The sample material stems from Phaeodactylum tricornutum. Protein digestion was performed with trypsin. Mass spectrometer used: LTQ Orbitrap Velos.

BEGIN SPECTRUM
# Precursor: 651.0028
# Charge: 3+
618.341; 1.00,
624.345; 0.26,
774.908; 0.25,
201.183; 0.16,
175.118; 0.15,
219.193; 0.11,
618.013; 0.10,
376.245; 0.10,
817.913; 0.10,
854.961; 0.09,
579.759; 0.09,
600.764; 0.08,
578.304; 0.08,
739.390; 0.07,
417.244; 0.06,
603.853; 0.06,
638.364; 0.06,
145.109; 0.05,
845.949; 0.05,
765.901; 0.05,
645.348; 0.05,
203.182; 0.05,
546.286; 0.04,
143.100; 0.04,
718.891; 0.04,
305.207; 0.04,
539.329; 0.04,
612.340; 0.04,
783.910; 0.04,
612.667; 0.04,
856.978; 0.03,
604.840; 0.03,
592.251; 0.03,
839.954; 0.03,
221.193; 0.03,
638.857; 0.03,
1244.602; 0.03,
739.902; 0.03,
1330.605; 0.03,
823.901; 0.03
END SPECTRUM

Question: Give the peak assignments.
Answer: {"175.118": "y1", "376.245": "b1", "417.244": "y3", "539.329": "y6^2", "546.286": "y4", "578.304": "b3", "603.853": "y7^2", "604.840": "b6-H3PO4^2", "618.341": "precursor-H3PO4^3", "638.364": "y8-H3PO4^2", "645.348": "y5", "718.891": "b8-H3PO4^2", "739.390": "y10-H3PO4^2", "839.954": "b10-H3PO4^2"}

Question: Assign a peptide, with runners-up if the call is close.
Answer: [+304.2054]-ASDS[+79.9663]EK[+304.2054]VELER
Probability: 0.99
Other contenders: none

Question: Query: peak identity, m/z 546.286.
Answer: The peak at m/z 546.286 is the ion y4, which here means the last 4 residues (ELER), charge 1+.

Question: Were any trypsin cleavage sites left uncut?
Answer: 1 altogether: after K6.

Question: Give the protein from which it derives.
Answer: Transmembrane protein (PHATR_44205, B5Y5P6), residues 165 to 175.

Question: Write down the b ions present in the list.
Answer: b1 and b3.